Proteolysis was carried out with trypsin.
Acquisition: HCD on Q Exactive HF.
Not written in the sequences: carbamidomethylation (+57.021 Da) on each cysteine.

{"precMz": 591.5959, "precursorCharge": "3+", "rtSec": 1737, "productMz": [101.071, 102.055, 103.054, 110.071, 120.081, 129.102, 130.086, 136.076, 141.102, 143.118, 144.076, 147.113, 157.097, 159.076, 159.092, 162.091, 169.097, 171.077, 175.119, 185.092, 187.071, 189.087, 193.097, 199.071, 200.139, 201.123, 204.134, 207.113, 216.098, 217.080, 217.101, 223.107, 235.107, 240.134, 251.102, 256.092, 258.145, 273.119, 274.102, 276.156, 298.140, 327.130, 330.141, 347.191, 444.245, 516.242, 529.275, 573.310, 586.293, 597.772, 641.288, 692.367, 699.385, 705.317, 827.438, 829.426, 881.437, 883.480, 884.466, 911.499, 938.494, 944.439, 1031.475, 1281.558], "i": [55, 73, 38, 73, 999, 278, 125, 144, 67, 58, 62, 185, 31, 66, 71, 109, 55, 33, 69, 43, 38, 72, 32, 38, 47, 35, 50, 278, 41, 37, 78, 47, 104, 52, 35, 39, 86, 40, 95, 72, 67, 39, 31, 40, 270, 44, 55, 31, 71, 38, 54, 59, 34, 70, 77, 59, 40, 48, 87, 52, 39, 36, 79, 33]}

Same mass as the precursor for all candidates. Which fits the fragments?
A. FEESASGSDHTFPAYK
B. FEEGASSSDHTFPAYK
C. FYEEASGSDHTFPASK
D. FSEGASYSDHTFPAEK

The answer is D.

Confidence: high, 99%
Labelled peaks: immonium E 102.055, immonium H 110.071, immonium F 120.081, y(1)-H2O 129.102, y(1)-NH3 130.086, immonium Y 136.076, int. PA-CO 141.102, y(1) 147.113, int. AS 159.076, int. PA 169.097, int. EG 187.071, int. SE-CO 189.087, int. SE-H2O 199.071, a(2) 207.113, int. GAS 216.098, int. SE 217.080, int. SY-CO 223.107, b(2) 235.107, int. SY 251.102, int. SEG-H2O 256.092, y(2)-H2O 258.145, int. SEG 274.102, y(2) 276.156, int. PAE 298.140, y(3) 347.191, y(4) 444.245, y(9) 2+ 516.242, y(10) 2+ 597.772, y(11) 2+ 641.288, y(6) 692.367, y(13) 2+ 705.317, y(7) 829.426, y(8) 944.439, y(9) 1031.475, y(11) 1281.558